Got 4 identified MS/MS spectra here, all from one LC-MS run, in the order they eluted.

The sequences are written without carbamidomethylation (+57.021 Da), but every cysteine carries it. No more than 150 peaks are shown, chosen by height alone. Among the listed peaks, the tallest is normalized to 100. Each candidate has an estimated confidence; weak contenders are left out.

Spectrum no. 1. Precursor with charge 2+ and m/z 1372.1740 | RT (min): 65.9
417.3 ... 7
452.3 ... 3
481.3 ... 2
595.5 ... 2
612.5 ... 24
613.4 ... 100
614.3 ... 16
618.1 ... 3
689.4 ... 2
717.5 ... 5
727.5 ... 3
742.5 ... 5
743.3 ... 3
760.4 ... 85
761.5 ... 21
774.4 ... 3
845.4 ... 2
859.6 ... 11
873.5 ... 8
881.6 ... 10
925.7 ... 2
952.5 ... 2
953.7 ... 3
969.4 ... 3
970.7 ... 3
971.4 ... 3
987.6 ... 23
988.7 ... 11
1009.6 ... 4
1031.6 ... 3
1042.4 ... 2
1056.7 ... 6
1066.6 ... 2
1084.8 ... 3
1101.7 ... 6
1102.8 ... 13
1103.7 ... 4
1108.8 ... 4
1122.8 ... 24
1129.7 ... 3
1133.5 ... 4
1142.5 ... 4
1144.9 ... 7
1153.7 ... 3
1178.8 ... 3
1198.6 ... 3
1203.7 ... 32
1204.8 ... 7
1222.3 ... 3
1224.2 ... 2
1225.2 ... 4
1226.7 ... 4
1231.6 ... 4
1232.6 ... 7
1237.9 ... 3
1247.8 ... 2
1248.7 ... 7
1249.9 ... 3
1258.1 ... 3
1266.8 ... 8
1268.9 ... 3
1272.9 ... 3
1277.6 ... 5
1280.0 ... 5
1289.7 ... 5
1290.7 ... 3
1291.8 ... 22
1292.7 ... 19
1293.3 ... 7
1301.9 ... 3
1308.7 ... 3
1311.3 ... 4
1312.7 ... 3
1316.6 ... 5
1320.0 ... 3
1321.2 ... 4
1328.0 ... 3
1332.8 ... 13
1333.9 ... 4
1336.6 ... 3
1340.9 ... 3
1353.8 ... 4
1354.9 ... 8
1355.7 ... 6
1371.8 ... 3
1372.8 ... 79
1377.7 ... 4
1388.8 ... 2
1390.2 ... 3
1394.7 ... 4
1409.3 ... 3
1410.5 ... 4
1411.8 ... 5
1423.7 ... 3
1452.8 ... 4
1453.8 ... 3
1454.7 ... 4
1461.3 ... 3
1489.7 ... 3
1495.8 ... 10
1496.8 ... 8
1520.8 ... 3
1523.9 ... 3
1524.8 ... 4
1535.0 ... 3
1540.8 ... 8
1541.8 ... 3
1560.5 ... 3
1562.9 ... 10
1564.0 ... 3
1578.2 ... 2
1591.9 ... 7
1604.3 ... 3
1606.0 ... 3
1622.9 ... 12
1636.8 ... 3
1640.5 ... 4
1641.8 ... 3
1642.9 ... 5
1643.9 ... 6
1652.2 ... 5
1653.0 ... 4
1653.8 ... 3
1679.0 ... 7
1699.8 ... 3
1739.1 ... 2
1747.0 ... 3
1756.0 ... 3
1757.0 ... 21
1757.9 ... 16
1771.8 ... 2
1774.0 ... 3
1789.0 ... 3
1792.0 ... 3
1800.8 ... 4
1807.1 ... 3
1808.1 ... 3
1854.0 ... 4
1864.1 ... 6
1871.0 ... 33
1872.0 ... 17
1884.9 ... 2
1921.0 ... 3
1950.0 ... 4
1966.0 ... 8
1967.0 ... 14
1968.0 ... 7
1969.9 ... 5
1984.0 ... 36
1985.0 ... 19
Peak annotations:
417.3,y3
613.4,y5
760.4,y6
859.6,y7
1102.8,y9
1203.7,y10
1332.8,y11
1495.8,y12
1642.9,y13
1757.0,y14
1871.0,y15
717.5,b6
873.5,b8
1101.7,b10
1248.7,b11
1411.8,b12
1540.8,b13
1641.8,b14
1884.9,b16
1984.0,b17
1523.9,b13-17
1966.0,b17-18
1967.0,b17-17
689.4,a6
987.6,y8 or b9
614.3,y5 M+1
761.5,y6 M+1
1103.7,y9 M+1
1204.8,y10 M+1
1249.9,b11 M+1
1333.9,y11 M+1
1496.8,y12 M+1
1524.8,b13-17 M+1
1541.8,b13 M+1
1643.9,y13 M+1
1757.9,y14 M+1
1872.0,y15 M+1
1968.0,b17-17 M+1
1985.0,b17 M+1
ID: IAYLQQGVNNM(+15.99)YETDQVFPVIER
ID confidence: confident
Chemical formula: C122H187N31O39S | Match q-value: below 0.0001 | Source protein: Alanine--tRNA ligase (alaS, U1F2J0)

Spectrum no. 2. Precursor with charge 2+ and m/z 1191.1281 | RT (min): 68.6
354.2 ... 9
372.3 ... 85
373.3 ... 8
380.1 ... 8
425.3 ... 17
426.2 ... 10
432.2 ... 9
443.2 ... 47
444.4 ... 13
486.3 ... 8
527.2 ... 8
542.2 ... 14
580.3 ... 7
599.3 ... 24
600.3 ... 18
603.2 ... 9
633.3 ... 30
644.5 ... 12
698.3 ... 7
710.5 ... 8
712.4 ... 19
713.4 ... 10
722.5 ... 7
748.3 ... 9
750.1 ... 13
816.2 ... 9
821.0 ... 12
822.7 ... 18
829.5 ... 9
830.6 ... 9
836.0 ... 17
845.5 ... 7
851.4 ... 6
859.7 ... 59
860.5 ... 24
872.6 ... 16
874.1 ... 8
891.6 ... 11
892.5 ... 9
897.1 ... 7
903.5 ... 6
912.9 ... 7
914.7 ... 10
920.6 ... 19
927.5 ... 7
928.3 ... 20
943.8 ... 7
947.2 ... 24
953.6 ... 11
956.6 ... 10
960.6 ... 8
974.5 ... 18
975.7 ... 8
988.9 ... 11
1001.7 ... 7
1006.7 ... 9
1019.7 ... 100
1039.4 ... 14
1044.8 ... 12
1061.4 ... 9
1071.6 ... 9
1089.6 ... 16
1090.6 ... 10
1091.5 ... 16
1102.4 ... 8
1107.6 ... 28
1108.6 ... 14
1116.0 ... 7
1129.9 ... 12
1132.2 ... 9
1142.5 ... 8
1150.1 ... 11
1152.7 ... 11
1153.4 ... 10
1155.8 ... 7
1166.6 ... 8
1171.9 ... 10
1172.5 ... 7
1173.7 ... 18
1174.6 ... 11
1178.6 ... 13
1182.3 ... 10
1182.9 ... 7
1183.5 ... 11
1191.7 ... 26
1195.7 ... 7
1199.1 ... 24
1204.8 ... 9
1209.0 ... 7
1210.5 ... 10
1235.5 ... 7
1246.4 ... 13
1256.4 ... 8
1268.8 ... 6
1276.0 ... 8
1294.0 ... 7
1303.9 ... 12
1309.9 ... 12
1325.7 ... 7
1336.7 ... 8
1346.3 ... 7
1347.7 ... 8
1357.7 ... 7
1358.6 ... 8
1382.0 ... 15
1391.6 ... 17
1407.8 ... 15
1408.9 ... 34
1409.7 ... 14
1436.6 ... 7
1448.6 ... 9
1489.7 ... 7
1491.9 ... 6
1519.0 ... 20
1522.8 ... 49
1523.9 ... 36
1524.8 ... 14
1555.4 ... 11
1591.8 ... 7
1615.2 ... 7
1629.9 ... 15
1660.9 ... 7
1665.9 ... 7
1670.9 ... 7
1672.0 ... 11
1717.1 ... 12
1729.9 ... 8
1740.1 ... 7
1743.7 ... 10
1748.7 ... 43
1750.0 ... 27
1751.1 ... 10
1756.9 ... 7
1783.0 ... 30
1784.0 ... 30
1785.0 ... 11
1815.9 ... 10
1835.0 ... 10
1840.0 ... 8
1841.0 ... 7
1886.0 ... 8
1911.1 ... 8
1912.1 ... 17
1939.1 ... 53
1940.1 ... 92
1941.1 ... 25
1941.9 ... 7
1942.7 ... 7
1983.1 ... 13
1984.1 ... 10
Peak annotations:
372.3,y4
443.2,y5
542.2,y6
599.3,y7
859.7,y9
974.5,y10
1748.7,y17
633.3,b5
829.5,b7
960.6,b8
1107.6,b9
1178.6,b10
1407.8,b12
1522.8,b13
1783.0,b15
1840.0,b16
1939.1,b17
354.2,y4-18
425.3,y5-18
712.4,y8 or b6-18
1089.6,y11 or b9-18
1182.3,precursor-18^2
373.3,y4 M+1
444.4,y5 M+1
860.5,y9 M+1
975.7,y10 M+1
1108.6,b9 M+1
1523.9,b13 M+1
1784.0,b15 M+1
1841.0,b16 M+1
ID: SLYLRPVMFANDDFLGVAPAGK
ID confidence: confident
Chemical formula: C110H169N27O30S | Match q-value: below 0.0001

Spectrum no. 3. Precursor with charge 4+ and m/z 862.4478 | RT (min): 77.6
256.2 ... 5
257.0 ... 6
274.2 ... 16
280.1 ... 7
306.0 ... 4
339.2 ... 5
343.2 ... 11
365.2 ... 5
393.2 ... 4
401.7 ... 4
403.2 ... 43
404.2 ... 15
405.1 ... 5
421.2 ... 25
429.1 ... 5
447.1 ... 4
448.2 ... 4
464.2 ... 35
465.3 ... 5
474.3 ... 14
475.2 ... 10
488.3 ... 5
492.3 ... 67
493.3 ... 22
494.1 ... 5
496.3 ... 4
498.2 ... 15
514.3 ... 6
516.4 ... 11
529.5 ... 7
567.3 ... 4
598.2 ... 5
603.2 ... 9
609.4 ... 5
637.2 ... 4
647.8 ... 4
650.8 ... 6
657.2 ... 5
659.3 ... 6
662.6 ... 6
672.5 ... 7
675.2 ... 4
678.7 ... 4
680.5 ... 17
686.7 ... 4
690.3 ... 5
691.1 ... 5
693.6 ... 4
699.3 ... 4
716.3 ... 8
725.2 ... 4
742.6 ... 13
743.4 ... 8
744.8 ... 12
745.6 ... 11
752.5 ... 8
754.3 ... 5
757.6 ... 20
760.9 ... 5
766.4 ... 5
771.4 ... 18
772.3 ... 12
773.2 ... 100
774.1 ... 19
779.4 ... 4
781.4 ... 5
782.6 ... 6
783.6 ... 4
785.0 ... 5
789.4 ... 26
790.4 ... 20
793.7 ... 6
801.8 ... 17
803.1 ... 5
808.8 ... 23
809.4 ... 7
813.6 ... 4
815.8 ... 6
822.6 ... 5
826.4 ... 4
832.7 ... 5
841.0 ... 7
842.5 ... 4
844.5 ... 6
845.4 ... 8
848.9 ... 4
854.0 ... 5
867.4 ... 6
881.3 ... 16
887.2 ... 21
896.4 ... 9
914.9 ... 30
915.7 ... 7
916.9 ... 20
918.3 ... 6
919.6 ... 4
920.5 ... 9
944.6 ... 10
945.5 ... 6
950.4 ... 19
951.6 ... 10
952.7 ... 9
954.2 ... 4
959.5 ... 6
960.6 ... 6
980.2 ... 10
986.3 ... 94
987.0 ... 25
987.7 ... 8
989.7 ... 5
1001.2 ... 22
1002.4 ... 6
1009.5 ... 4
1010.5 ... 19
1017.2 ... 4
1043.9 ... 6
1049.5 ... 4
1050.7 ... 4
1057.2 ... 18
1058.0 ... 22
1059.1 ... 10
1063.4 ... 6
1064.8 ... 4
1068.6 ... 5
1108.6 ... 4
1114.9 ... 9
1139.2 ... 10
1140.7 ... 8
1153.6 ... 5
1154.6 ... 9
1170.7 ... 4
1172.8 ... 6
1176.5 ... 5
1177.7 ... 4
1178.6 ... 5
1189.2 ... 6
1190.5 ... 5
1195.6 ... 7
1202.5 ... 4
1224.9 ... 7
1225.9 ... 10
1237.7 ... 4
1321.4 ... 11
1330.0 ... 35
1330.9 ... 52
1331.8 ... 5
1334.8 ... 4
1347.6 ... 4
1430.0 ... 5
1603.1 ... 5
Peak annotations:
844.5,y8
959.5,y9
773.2,y14^2
914.9,y17^2
950.4,y18^2
1057.2,y20^2
1189.2,y22^2
1330.0,y25^2
887.2,y25^3
986.3,y28^3
274.2,b2
421.2,b3
492.3,b4
789.4,b7
1334.8,b12
916.9,b17^2
256.2,b2-18
403.2,b3-18
474.3,b4-18
771.4,b7-18
393.2,a3
464.2,a4
404.2,b3-18 M+1
493.3,b4 M+1
772.3,b7-18 M+1
ID: WSFAPTVPIATYLTALVAGEYHVDHGTITSTK
ID confidence: confident
Chemical formula: C160H240N38O47 | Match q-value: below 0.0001

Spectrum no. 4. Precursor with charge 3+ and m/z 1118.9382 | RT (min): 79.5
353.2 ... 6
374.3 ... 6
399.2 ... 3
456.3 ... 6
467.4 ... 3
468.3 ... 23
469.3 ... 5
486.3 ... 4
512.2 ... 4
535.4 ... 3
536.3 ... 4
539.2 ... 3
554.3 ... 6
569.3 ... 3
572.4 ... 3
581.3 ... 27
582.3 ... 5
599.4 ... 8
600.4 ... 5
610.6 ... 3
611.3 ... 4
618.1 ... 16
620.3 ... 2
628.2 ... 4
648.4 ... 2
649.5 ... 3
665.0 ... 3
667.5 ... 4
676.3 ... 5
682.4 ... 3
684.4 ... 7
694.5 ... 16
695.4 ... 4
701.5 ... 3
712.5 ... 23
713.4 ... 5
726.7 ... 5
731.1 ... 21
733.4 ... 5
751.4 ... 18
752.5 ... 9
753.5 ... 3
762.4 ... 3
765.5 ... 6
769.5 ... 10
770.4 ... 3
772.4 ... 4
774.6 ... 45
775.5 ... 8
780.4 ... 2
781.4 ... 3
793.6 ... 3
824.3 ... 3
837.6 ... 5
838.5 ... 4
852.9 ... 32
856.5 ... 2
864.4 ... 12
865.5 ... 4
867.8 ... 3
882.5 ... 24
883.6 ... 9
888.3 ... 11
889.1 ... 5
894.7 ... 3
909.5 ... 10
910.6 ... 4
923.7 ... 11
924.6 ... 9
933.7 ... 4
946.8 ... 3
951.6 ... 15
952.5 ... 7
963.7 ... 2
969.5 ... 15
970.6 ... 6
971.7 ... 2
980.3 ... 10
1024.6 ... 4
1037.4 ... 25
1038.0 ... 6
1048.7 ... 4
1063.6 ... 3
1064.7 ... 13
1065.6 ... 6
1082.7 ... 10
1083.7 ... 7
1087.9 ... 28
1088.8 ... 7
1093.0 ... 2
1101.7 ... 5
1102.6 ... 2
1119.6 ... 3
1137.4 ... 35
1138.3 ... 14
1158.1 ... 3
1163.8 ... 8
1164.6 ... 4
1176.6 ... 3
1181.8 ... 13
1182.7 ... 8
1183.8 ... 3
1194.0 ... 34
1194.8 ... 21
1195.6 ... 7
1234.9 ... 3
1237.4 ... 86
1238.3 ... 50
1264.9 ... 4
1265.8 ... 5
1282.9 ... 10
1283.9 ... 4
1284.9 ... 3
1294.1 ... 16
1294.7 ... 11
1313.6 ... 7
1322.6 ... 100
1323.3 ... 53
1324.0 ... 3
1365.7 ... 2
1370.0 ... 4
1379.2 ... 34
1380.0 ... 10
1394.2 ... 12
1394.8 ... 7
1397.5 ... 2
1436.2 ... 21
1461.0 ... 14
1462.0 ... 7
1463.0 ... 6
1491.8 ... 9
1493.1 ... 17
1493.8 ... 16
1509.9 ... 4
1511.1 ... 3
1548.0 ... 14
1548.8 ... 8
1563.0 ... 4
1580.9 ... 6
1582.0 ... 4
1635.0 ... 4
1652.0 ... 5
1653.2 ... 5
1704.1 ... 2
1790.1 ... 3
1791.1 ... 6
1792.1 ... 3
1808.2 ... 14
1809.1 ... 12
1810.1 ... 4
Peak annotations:
374.3,y4
572.4,y6
701.5,y7
772.4,y8
909.5,y9
1024.6,y10
618.1,y12^2
1461.0,y14
731.1,y14^2
1548.0,y15
774.6,y15^2
852.9,y17^2
888.3,y18^2
923.7,y19^2
980.3,y20^2
1037.4,y21^2
1087.9,y22^2
1137.4,y23^2
1194.0,y24^2
1237.4,y25^2
1294.1,y26^2
1322.6,y27^2
1379.2,y28^2
1493.1,y30^2
486.3,b5
599.4,b6
712.5,b7
769.5,b8
882.5,b9
969.5,b10
1082.7,b11
1181.8,b12
1282.9,b13
1509.9,b15
1580.9,b16
1652.0,b17
1808.2,b19
353.2,b4-18
468.3,b5-18
581.3,b6-18
694.5,b7-18
751.4,b8-18
864.4,b9-18
1064.7,b11-18
1163.8,b12-18
469.3,b5-18 M+1
582.3,b6-18 M+1
695.4,b7-18 M+1
713.4,b7 M+1
752.5,b8-18 M+1
770.4,b8 M+1
865.5,b9-18 M+1
883.6,b9 M+1
910.6,y9 M+1
970.6,b10 M+1
1065.6,b11-18 M+1
1083.7,b11 M+1
1164.6,b12-18 M+1
1182.7,b12 M+1
1283.9,b13 M+1
1462.0,y14 M+1
1511.1,b15 M+1
1548.8,y15 M+1
1582.0,b16 M+1
1653.2,b17 M+1
1809.1,b19 M+1
ID: EAGLDLLGLSLVTNLAAGVSPEPLDHAEVVAAGR
ID confidence: confident
Chemical formula: C147H244N40O49 | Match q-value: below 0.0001

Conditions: The biological source of the sample is Cutibacterium granulosum DSM 20700. Cleaved with trypsin. The mass spectrometer used was Orbitrap Fusion Lumos, with CID as the fragmentation method. Fragment m/z values are accurate only to about 0.5.